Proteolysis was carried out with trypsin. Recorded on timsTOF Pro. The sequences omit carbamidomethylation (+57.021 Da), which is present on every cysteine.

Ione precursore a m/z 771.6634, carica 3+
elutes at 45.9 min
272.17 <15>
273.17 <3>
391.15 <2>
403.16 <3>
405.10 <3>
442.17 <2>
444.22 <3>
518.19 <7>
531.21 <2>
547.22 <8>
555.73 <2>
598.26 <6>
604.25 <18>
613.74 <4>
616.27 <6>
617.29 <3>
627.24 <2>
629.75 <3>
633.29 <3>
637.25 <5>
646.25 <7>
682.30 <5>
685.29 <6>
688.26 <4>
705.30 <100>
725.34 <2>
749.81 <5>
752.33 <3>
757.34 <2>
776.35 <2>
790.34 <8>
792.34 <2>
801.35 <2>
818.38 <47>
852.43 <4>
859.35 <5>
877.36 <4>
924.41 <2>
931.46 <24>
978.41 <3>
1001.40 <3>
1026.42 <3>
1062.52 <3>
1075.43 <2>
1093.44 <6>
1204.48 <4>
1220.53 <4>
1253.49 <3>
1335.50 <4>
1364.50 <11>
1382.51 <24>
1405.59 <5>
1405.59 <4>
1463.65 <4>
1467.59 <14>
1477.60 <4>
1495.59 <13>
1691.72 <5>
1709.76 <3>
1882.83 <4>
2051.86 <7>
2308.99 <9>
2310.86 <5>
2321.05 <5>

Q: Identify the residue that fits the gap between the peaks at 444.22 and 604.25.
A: The gap amounts to 160.03; the matching residue is cysteine (C) with carbamidomethylation at residue mass 160.03.

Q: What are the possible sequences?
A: EDGKWSSSTDCELITCGDPR
Match probability: 99%

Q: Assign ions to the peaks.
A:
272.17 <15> y2
273.17 <3> ?
391.15 <2> internal-SSTD
403.16 <3> internal-CEL
405.10 <3> internal-DCE
442.17 <2> ?
444.22 <3> y4
518.19 <7> internal-DCEL
531.21 <2> ?
547.22 <8> b10++
555.73 <2> ?
598.26 <6> b5-H2O
604.25 <18> y5
613.74 <4> ?
616.27 <6> b5
617.29 <3> ?
627.24 <2> b11++
629.75 <3> ?
633.29 <3> ?
637.25 <5> ?
646.25 <7> ?
682.30 <5> ?
685.29 <6> b6-H2O
688.26 <4> ?
705.30 <100> y6
725.34 <2> ?
749.81 <5> ?
752.33 <3> ?
757.34 <2> ?
776.35 <2> ?
790.34 <8> b7
792.34 <2> ?
801.35 <2> y7-NH3
818.38 <47> y7
852.43 <4> ?
859.35 <5> b8-H2O
877.36 <4> b8
924.41 <2> ?
931.46 <24> y8
978.41 <3> b9
1001.40 <3> ?
1026.42 <3> ?
1062.52 <3> ?
1075.43 <2> b10-H2O
1093.44 <6> b10
1204.48 <4> ?
1220.53 <4> y10
1253.49 <3> b11
1335.50 <4> ?
1364.50 <11> b12-H2O
1382.51 <24> b12
1405.59 <5> ?
1405.59 <4> ?
1463.65 <4> ?
1467.59 <14> a13
1477.60 <4> b13-H2O
1495.59 <13> b13
1691.72 <5> b15-H2O
1709.76 <3> b15
1882.83 <4> ?
2051.86 <7> y18-NH3
2308.99 <9> ?
2310.86 <5> ?
2321.05 <5> ?